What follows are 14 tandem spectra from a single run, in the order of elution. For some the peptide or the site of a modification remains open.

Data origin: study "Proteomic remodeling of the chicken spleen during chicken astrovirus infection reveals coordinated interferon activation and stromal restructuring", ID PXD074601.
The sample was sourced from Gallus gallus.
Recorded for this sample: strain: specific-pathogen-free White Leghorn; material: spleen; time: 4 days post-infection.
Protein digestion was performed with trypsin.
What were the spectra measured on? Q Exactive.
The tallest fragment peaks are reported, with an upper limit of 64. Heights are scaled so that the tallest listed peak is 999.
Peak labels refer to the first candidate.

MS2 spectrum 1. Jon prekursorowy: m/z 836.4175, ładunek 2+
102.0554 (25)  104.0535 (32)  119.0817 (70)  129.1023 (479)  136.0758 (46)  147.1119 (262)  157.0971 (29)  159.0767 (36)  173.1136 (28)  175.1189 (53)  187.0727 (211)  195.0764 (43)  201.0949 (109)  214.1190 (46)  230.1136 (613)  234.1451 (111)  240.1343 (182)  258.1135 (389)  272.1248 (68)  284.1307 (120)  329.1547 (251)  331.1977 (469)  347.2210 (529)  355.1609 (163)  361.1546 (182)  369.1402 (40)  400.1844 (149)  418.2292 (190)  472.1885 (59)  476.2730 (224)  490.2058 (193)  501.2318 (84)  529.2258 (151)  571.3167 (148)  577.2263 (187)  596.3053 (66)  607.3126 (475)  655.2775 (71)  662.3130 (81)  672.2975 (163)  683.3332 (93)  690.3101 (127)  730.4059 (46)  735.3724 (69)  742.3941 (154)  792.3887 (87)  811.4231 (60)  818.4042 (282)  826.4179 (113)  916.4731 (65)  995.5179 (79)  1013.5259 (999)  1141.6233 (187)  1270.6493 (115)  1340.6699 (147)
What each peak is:
147.1119 y1
234.1451 y2
331.1977 y3
418.2292 y4
730.4059 y8
916.4731 y10
1013.5259 y11
1141.6233 y12
571.3167 y12++
1270.6493 y13
742.3941 y16++
187.0727 b2
258.1135 b3
400.1844 b5
529.2258 b6
129.1023 y1-H2O
995.5179 y11-H2O
159.0767 a2
230.1136 a3
501.2318 a6
826.4179 p-H2O++
214.1190 internal AAA
272.1248 internal EAA
355.1609 internal PGEA
102.0554 imm. E
Putative IDs: {"GEAAAEKPGEAVAASPSK picked at isotope +2": 0.90}
PTMs: none
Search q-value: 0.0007
Protein: Myristoylated alanine-rich C-kinase substrate (MARCKS, P16527)
Order taken from the database: G1-E2, G9-E10, A11-A14

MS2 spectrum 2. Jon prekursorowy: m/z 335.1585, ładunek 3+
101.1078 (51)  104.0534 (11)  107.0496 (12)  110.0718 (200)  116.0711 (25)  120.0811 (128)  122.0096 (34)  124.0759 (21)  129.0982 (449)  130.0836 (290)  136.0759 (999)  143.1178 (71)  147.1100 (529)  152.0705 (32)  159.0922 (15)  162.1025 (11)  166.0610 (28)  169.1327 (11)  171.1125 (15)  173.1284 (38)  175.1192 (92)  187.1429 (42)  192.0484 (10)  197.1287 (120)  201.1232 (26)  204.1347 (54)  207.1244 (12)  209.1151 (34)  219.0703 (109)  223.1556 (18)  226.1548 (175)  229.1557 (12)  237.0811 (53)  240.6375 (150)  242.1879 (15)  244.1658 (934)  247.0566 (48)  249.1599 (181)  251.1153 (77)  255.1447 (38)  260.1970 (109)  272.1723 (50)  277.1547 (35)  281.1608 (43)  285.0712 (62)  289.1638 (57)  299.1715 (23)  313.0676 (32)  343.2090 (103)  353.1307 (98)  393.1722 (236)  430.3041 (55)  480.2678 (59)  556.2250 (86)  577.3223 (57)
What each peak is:
175.1192 y1
272.1723 y2
343.2090 y3
480.2678 y4
240.6375 y4++
577.3223 y5
289.1638 y5++
277.1547 b2
255.1447 y2-NH3
249.1599 a2
110.0718 imm. H
136.0759 imm. Y
Putative IDs: {"YIC[+45.9877]PHAPR picked at isotope +1": 0.85, "other": 0.15}
PTMs: methylthio (MMTS) blocking on C3
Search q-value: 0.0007
Protein: palmitoyl-protein hydrolase (LYPLA2, A0A8V0YRM3)
Order taken from the database: Y1-I2

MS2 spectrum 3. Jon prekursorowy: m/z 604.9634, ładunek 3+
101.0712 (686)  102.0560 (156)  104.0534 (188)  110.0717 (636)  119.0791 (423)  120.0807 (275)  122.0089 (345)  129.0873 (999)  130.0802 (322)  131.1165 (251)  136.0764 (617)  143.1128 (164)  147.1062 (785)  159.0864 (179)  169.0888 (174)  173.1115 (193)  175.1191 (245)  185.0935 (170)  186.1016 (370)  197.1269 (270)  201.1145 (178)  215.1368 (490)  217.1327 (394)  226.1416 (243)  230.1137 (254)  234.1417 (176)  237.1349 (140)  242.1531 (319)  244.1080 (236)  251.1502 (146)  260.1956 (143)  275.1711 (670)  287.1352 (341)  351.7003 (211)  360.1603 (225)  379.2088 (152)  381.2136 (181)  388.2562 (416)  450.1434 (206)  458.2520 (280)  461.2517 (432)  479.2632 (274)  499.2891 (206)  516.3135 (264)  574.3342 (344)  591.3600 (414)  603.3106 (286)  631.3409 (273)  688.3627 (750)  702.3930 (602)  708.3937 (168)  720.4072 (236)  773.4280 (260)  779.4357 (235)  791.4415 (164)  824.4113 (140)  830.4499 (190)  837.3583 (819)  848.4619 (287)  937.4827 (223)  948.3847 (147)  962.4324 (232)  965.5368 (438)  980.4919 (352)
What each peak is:
275.1711 y3
388.2562 y4
516.3135 y5
631.3409 y6
688.3627 y7
837.3583 y8
479.2632 b4
720.4072 b6
791.4415 b7
848.4619 b8
499.2891 y5-NH3
948.3847 y9-NH3
461.2517 b4-H2O
574.3342 b5-H2O
702.3930 b6-H2O
351.7003 b6-H2O++
773.4280 b7-H2O
830.4499 b8-H2O
102.0560 a1
215.1368 a2
379.2088 internal HIQ
101.0712 imm. Q
110.0717 imm. H
Putative IDs: {"EIVHIQAGQC[+45.9877]GN[+0.9840]QIGAK": 0.50, "EIVHLQAGQC[+45.9877]GN[+0.9840]QIGAK": 0.50}
These differ only by I and L, which have the same mass.

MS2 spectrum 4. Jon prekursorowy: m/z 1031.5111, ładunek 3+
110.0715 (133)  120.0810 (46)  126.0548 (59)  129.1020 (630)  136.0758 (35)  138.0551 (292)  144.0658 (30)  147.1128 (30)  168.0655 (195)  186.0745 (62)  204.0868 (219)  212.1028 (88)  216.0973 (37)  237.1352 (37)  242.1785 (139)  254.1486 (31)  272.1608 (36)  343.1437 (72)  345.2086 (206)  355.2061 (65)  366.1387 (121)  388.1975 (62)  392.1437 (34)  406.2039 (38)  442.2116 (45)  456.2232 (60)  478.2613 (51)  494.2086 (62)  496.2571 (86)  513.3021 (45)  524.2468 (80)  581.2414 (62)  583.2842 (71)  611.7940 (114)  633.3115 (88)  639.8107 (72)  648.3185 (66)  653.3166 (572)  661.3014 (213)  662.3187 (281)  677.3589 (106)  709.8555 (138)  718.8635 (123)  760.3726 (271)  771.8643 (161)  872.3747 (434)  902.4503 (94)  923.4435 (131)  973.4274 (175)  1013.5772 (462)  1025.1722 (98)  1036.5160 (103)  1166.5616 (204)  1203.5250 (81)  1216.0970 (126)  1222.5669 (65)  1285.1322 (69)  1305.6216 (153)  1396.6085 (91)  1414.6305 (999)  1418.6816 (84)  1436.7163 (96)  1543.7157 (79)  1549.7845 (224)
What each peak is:
147.1128 y1
345.2086 y3
494.2086 y4
581.2414 y5
872.3747 y8
973.4274 y9
1203.5250 y11
1414.6305 y13
771.8643 y14++
1166.5616 y21++
1216.0970 y22++
272.1608 b3
524.2468 b5
661.3014 b6
760.3726 b7
923.4435 b8
1036.5160 b9
583.2842 b10++
1222.5669 b11
611.7940 b11++
662.3187 b12++
1436.7163 b13
718.8635 b13++
1549.7845 b14
129.1020 y1-H2O
1396.6085 y13-H2O
254.1486 b3-H2O
1305.6216 b12-H2O
653.3166 b12-H2O++
1418.6816 b13-H2O
709.8555 b13-H2O++
633.3115 a6
1025.1722 p-H2O+++
212.1028 internal PN
237.1352 internal HV
343.1437 internal PNM
442.2116 internal PNMV
110.0715 imm. H
136.0758 imm. Y
Putative IDs: {"ALSDHHVYLEGTLLKPNMVTPGHSC[+45.9877]PTK picked at isotope +1": 0.99}
PTMs: methylthio (MMTS) blocking on C25
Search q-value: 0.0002
Protein: Fructose-bisphosphate aldolase (ALDOC, A0A8V1AIR0)
Order taken from the database: A1-S3, D4-H5, P16-N17, M18-V19, P21-H23, P26-T27

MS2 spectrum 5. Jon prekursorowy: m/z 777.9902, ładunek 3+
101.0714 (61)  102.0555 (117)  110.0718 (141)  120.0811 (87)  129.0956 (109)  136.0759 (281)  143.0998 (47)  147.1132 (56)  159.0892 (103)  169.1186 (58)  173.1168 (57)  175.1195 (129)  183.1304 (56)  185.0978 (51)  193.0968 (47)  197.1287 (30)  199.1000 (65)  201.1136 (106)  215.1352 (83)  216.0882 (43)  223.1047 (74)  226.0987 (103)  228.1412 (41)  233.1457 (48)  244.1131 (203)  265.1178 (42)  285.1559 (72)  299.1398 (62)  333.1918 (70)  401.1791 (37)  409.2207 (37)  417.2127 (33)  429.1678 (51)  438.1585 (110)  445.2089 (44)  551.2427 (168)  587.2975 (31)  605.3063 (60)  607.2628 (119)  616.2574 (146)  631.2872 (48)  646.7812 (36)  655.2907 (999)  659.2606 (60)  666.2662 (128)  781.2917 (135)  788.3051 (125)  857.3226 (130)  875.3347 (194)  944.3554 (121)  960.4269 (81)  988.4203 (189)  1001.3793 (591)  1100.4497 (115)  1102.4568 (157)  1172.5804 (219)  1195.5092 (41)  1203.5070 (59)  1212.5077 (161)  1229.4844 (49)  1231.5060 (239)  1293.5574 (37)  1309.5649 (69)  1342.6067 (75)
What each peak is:
175.1195 y1
438.1585 y4
551.2427 y5
666.2662 y6
781.2917 y7
944.3554 y8
1001.3793 y9
1100.4497 y10
1229.4844 y11
401.1791 b3
659.2606 b5
788.3051 b6
875.3347 b7
988.4203 b8
1102.4568 b9
1231.5060 b10
616.2574 b10++
857.3226 b7-H2O
429.1678 b7-H2O++
960.4269 a8
1203.5070 a10
102.0555 imm. E
136.0759 imm. Y
Putative IDs: {"REDEEESLNEVGYDDIGGC[+45.9877]R picked at isotope +1": 0.99}
PTMs: methylthio (MMTS) blocking on C19
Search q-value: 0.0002
Order taken from the database: R1-D3, G17-C19

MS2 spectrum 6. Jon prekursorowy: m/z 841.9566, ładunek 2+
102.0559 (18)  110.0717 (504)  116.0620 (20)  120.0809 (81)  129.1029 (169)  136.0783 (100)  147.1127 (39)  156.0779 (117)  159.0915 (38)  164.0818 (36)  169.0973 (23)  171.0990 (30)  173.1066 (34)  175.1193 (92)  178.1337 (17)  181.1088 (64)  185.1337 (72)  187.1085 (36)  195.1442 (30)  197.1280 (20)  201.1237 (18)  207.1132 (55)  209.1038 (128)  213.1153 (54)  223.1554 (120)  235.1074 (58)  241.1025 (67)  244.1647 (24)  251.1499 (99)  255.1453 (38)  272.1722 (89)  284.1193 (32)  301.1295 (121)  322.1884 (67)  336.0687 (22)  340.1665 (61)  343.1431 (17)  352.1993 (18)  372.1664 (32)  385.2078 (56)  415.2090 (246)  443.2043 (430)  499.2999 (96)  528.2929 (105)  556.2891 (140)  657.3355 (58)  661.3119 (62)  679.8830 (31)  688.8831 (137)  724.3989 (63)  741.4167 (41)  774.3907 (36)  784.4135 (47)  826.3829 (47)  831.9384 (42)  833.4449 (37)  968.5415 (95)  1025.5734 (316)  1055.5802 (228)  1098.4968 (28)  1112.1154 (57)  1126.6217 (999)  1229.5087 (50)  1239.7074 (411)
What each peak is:
175.1193 y1
272.1722 y2
499.2999 y4
741.4167 y6
968.5415 y9
1025.5734 y10
1126.6217 y11
1239.7074 y12
688.8831 y13++
724.3989 y14++
235.1074 b2
443.2043 b4
556.2891 b5
657.3355 b6
255.1453 y2-NH3
679.8830 y13-H2O++
207.1132 a2
415.2090 a4
528.2929 a5
181.1088 internal AH-CO
209.1038 internal AH
223.1554 internal HI-CO
251.1499 internal HI
322.1884 internal AHI
352.1993 internal HIT
372.1664 internal YAH
102.0559 imm. E
110.0717 imm. H
136.0783 imm. Y
Putative IDs: {"AYAHITGGGLLENIPR picked at isotope +1": 0.99}
PTMs: none
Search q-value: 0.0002
Order taken from the database: A1-Y2, G8-L10, L11-E12, N13-I14

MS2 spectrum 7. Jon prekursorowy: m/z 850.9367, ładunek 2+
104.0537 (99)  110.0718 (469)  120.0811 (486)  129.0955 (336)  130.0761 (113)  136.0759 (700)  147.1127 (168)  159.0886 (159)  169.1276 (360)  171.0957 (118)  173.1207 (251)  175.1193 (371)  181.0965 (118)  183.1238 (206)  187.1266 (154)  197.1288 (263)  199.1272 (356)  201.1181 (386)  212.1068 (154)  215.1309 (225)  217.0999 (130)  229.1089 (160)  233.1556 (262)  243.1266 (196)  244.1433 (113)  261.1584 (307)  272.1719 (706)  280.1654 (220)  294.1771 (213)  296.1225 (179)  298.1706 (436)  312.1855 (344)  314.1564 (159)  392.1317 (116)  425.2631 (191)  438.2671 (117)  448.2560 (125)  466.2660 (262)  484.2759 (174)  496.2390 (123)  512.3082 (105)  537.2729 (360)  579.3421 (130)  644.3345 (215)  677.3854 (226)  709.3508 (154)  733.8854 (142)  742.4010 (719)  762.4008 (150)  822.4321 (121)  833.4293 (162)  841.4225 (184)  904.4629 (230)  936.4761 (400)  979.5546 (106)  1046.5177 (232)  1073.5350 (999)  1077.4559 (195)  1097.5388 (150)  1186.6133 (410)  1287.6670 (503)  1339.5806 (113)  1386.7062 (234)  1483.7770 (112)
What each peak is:
175.1193 y1
709.3508 y5
822.4321 y6
936.4761 y7
1073.5350 y8
537.2729 y8++
1186.6133 y9
1287.6670 y10
644.3345 y10++
1483.7770 y12
742.4010 y12++
733.8854 y12-NH3++
296.1225 b3-H2O
496.2390 b5-H2O
841.4225 p-H2O++
110.0718 imm. H
136.0759 imm. Y
Putative IDs: {"DTPVTIHNLEEYLR picked at isotope +1": 0.99}
PTMs: none
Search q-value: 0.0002
Protein: E3 ubiquitin-protein ligase (TRIP12, A0A8V0ZV74)
Order taken from the database: D1-T2, P3-V4, E10-L13

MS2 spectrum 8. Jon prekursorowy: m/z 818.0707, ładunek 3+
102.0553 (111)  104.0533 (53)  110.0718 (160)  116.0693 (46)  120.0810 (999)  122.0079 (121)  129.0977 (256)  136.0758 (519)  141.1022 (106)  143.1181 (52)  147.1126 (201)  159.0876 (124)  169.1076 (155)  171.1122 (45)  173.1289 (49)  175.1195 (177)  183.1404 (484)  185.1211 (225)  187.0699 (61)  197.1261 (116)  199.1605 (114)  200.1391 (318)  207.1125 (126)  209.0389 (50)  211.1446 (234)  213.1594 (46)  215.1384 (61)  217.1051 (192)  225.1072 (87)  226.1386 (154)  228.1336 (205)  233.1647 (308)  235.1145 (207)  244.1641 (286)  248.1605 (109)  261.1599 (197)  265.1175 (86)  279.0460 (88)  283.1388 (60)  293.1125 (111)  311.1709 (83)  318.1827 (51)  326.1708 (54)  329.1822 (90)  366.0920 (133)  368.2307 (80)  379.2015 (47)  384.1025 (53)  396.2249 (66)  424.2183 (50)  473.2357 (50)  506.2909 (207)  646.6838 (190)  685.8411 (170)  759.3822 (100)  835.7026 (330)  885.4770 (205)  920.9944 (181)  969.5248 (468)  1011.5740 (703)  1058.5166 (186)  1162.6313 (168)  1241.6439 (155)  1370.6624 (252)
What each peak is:
175.1195 y1
1011.5740 y10
506.2909 y10++
1241.6439 y12
885.4770 y18++
920.9944 y19++
969.5248 y20++
384.1025 b3
366.0920 b3-H2O
207.1125 a2
228.1336 internal GGL
283.1388 internal PAGG
329.1822 internal GGLT
396.2249 internal PAGGL
102.0553 imm. E
120.0810 imm. F
Putative IDs: {"FSC[+45.9877]EPAGGLTSLTEPPKGPGFGVR picked at isotope +2": 0.90}
PTMs: methylthio (MMTS) blocking on C3
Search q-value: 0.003
Protein: NADH dehydrogenase [ubiquinone] flavoprotein 2, mitochondrial (NDUFV2, A0A1D5PI06)
Order taken from the database: F1-C3, G7-L12, T13-E14, P15-V23

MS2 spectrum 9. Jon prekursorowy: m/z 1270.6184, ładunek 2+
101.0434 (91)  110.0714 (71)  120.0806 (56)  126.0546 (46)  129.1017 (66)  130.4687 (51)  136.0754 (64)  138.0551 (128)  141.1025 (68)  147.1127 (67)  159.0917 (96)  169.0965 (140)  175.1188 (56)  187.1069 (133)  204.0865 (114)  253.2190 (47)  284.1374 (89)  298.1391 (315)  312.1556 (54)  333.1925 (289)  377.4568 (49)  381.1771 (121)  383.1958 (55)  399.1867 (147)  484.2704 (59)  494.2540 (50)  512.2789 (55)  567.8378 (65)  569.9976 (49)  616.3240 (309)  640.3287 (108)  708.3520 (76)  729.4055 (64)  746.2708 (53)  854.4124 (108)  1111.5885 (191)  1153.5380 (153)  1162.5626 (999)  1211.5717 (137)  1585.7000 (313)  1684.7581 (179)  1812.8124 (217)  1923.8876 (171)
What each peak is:
147.1127 y1
333.1925 y2
616.3240 y4
729.4055 y5
1111.5885 y8
1162.5626 y19++
312.1556 b3
383.1958 b4
854.4124 b8
129.1017 y1-H2O
708.3520 b7-H2O
187.1069 a2
141.1025 internal PA-CO
169.0965 internal PA
284.1374 internal PW
298.1391 internal PAE
399.1867 internal PAET
640.3287 internal PAETLQ
159.0917 imm. W
Putative IDs: {"DVPAETLQVDEDDRPELPWWK picked at isotope +2": 0.99}
PTMs: none
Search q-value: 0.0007
Protein: Importin 7 (IPO7, A0A8V0ZGU8)
Order taken from the database: D1-V2, E5-Q8, V9-D13, R14-E16, P18-W19

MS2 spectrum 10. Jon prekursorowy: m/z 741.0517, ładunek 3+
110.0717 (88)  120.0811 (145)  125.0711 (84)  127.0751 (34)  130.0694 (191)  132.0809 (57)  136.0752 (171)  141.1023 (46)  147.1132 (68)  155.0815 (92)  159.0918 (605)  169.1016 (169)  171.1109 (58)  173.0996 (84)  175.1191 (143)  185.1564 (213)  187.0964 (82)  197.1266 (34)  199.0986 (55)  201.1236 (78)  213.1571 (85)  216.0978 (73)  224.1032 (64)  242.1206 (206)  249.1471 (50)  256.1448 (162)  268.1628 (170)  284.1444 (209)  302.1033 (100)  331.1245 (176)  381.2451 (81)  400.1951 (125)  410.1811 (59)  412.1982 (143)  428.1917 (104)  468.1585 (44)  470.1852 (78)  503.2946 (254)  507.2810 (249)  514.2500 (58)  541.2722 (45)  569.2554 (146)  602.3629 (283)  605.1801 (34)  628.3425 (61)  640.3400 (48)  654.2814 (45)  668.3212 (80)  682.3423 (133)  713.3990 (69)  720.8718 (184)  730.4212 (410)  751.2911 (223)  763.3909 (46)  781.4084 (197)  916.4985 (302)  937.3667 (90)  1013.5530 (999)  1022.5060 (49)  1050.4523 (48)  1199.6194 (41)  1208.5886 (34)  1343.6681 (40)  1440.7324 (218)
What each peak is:
175.1191 y1
503.2946 y4
602.3629 y5
730.4212 y6
916.4985 y7
1013.5530 y8
507.2810 y8++
1199.6194 y9
1343.6681 y11
1440.7324 y12
720.8718 y12++
213.1571 b2
514.2500 b5
682.3423 b7
781.4084 b8
1022.5060 b11
1208.5886 b12
713.3990 y6-NH3
763.3909 b8-H2O
155.0815 internal PG
171.1109 internal AV
197.1266 internal VP
201.1236 internal SL
268.1628 internal PAV
412.1982 internal PWQ
428.1917 internal PGSW
159.0918 imm. W
Putative IDs: {"IVN[+0.9840]GEPAVPGSWPWQVSLQR": 0.95}
PTMs: deamidation on N3
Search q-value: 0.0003
Protein: chymotrypsin (LOC121106428, H9KYN7)
Order taken from the database: I1-V2, N3-E5, P6-A7, G10-S11, S17-Q19

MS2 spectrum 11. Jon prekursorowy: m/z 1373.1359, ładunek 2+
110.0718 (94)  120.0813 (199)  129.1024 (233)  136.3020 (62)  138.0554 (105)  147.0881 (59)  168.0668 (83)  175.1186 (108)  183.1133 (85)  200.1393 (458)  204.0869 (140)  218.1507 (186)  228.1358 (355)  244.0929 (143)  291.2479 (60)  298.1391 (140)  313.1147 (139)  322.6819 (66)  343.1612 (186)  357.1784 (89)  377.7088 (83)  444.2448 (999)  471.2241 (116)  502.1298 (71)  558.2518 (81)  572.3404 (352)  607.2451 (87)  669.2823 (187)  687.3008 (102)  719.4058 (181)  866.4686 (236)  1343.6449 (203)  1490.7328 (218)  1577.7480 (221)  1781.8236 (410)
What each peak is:
218.1507 y2
444.2448 y4
572.3404 y5
719.4058 y6
866.4686 y7
1343.6449 y11
1490.7328 y12
1577.7480 y13
1781.8236 y15
228.1358 b2
343.1612 b3
471.2241 b4
558.2518 b5
687.3008 b6
129.1024 y1-H2O
669.2823 b6-H2O
200.1393 a2
244.0929 internal DQ
298.1391 internal PEA
357.1784 internal IDQ
120.0813 imm. F
Putative IDs: {"NIDQSEFEGFSFFNSEFFKPEAK picked at isotope +1": 0.99}
PTMs: none
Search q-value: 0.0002
Protein: Protein kinase C (PRKCB, A0A1D5PUY5)
Order taken from the database: N1-I2, F7-E8, G9-F10, F13-E16, P20-E21, A22-K23

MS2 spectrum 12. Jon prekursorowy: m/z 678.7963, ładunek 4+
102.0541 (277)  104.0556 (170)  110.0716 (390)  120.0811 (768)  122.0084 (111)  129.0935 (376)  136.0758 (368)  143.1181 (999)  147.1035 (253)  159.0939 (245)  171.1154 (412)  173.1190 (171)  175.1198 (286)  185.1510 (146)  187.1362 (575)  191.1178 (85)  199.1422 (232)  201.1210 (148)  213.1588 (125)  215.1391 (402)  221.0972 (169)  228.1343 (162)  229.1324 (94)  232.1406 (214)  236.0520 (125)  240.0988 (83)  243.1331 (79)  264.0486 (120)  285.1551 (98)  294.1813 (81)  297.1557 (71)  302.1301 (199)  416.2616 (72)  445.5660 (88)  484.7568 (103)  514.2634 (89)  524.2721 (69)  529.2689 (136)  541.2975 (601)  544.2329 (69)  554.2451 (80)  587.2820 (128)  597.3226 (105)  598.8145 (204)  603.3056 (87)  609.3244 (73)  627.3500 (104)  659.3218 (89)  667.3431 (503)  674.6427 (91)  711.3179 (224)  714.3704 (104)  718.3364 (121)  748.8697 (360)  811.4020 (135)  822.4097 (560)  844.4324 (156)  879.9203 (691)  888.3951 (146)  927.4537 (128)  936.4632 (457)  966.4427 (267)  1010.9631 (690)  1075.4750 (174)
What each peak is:
175.1198 y1
232.1406 y2
529.2689 y5
229.1324 y6+++
484.7568 y8++
541.2975 y9++
598.8145 y10++
667.3431 y11++
748.8697 y12++
822.4097 y13++
879.9203 y14++
936.4632 y15++
1010.9631 y16++
171.1154 b2
285.1551 b3
927.4537 y15-H2O++
143.1181 a2
228.1343 internal LN
236.0520 internal NC[+45.9877]-CO
264.0486 internal NC[+45.9877]
102.0541 imm. E
110.0716 imm. H
120.0811 imm. F
136.0758 imm. Y
159.0939 imm. W
Putative IDs: {"GLNC[+45.9877]EQC[+45.9877]LDFYHDLPWRPAEGR picked at isotope +1": 0.98}
PTMs: methylthio (MMTS) blocking on C4 and methylthio (MMTS) blocking on C7
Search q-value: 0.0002
Protein: Laminin subunit beta-1 (LAMB1, Q01635)
Order taken from the database: G1-L2, C4-Q6, P15-W16, P18-E20

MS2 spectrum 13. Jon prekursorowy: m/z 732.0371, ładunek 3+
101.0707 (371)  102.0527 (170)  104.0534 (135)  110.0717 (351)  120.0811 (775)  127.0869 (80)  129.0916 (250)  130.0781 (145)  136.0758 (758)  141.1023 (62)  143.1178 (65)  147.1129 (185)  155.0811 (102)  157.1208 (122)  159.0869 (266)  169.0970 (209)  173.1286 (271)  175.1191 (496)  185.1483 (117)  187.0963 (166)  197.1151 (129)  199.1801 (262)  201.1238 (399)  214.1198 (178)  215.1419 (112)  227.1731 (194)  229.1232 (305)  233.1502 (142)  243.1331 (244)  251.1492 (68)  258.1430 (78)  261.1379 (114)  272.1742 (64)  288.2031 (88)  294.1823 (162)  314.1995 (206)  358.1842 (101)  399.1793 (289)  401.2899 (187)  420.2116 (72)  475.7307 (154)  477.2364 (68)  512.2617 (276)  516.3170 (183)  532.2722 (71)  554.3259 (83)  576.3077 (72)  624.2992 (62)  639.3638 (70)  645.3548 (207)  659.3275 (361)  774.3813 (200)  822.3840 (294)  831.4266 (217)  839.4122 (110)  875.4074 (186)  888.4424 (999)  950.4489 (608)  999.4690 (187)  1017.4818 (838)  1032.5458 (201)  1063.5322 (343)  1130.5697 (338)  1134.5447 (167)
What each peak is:
175.1191 y1
288.2031 y2
401.2899 y3
516.3170 y4
645.3548 y5
831.4266 y7
888.4424 y8
1017.4818 y9
1130.5697 y10
399.1793 b3
512.2617 b4
659.3275 b5
822.3840 b6
950.4489 b7
475.7307 b7++
1063.5322 b8
532.2722 b8++
839.4122 b14++
999.4690 y9-H2O
243.1331 internal LE
251.1492 internal HI
101.0707 imm. Q
110.0717 imm. H
120.0811 imm. F
136.0758 imm. Y
Putative IDs: {"NFHIFYQLLEGGEEDLLR picked at isotope +1": 0.99}
PTMs: none
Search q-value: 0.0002
Protein: Unconventional myosin-Ic (MYO1C, Q5ZLA6)
Order taken from the database: N1-H3, G12-E13

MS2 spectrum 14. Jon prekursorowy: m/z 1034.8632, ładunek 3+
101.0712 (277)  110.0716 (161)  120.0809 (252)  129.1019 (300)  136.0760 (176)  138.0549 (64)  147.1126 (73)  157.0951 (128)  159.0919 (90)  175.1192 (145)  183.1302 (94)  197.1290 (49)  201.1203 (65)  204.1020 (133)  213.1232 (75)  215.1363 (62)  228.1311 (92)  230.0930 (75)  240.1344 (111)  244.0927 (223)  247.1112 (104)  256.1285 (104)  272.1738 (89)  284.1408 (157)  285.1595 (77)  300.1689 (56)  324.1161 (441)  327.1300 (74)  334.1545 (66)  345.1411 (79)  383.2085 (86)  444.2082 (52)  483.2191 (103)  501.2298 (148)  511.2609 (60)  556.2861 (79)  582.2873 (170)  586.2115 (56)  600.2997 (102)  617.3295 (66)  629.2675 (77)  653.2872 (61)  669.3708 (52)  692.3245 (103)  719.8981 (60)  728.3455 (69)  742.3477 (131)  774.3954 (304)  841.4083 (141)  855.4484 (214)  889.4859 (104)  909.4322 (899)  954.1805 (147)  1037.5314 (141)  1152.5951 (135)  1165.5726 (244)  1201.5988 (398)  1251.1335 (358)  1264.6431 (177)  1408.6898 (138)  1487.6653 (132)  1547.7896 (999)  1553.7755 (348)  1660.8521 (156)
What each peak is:
175.1192 y1
324.1161 y2
586.2115 y4
909.4322 y7
1037.5314 y8
1165.5726 y9
1264.6431 y10
1547.7896 y12
774.3954 y12++
1660.8521 y13
1201.5988 y20++
1251.1335 y21++
1408.6898 y24++
157.0951 b2
285.1595 b3
501.2298 b5
600.2997 b6
1553.7755 b15
483.2191 b5-H2O
582.2873 b6-H2O
129.1019 a2
244.0927 internal QD
284.1408 internal PW
327.1300 internal QDT-H2O
345.1411 internal QDT
383.2085 internal PWV
444.2082 internal VQDT
101.0712 imm. Q
110.0716 imm. H
120.0809 imm. F
159.0919 imm. W
Putative IDs: {"GVQDTVVGEGTHFLIPWVQKPIIFDC[+45.9877]R picked at isotope +2": 0.99}
PTMs: methylthio (MMTS) blocking on C26
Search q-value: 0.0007
Order taken from the database: G1-V2, D4-T5, G8-L14, P16-W17, P21-I23, F24-D25